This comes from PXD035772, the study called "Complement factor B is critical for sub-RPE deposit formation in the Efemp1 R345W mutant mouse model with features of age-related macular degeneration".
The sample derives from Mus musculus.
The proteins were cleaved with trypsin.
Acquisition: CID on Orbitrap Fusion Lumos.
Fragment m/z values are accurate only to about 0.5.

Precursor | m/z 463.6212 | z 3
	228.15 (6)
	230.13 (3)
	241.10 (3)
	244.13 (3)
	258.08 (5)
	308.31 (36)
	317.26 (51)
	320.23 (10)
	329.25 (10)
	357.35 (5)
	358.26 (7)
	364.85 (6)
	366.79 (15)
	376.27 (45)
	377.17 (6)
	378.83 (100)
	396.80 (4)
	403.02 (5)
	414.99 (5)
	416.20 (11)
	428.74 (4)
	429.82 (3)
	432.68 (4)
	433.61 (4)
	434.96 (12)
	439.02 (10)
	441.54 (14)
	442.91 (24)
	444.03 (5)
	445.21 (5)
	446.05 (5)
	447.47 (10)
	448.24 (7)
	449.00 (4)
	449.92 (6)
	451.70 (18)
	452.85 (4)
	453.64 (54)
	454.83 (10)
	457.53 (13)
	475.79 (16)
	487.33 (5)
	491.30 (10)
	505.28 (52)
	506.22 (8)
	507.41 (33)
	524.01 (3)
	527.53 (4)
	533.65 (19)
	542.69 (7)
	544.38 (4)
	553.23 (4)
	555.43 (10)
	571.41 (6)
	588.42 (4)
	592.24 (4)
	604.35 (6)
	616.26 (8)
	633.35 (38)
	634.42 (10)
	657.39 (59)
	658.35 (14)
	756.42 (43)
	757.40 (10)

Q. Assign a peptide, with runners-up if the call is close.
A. {"(tmt)-QVSLVQEK(tmt)": 0.99}

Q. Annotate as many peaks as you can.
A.
ion	m/z
y3++	317.26
b4-H2O++	320.23
b4++	329.25
y4++	366.79
y1	376.27
y1 M+1	377.17
b5++	378.83
b6++	442.91
y2-H2O	487.33
y2	505.28
y2 M+1	506.22
b7++	507.41
b3	544.38
y3	633.35
y3 M+1	634.42
b4	657.39
b4 M+1	658.35
b5	756.42
b5 M+1	757.40